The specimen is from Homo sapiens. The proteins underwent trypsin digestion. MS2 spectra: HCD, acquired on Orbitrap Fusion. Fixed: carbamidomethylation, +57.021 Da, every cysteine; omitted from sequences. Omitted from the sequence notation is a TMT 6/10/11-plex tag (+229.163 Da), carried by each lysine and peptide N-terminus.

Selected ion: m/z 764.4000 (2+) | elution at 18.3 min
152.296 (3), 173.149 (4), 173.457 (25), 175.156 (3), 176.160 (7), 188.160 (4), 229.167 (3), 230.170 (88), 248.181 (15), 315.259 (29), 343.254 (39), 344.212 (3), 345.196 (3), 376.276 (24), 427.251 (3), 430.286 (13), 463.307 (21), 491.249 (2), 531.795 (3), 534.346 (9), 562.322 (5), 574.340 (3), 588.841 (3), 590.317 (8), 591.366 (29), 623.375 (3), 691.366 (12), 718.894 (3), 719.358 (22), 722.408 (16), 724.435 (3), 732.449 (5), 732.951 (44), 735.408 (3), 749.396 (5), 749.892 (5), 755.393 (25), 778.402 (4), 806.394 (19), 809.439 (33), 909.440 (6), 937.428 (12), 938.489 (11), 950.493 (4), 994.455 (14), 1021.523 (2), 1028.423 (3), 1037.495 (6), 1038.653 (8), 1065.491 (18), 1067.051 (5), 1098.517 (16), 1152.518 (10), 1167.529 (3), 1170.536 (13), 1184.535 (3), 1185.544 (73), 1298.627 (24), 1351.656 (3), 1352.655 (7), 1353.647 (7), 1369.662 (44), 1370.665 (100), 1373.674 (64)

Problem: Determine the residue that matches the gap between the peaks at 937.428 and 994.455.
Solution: Spacing 57.027 -> glycine (G), residue mass 57.021.

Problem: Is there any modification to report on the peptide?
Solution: No modification to report.

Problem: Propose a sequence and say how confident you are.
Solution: ISCESMGASK
Probability: 0.99

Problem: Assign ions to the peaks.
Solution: [(230.17, "tag ion"), (1185.54, "y9"), (343.25, "b1"), (809.44, "y6"), (591.37, "y4"), (315.26, "a1"), (755.39, "precursor-H2O 2+"), (376.28, "y1"), (719.36, "b4"), (463.31, "y2"), (806.39, "b5"), (1065.49, "b8"), (722.41, "y5"), (1098.52, "y8"), (994.46, "b7"), (430.29, "b2"), (691.37, "a4"), (937.43, "b6"), (938.49, "y7"), (1152.52, "b9"), (534.35, "y3"), (590.32, "b3"), (1037.50, "a8"), (909.44, "a6"), (562.32, "a3"), (778.40, "a5"), (1167.53, "y9-H2O"), (574.34, "y4-NH3")]

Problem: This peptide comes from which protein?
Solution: Twisted gastrulation protein homolog 1 (TWSG1, Q9GZX9), residues 183 to 192.

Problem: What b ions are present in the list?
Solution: b1, b2, b3, b4, b5, b6, b7, b8 and b9.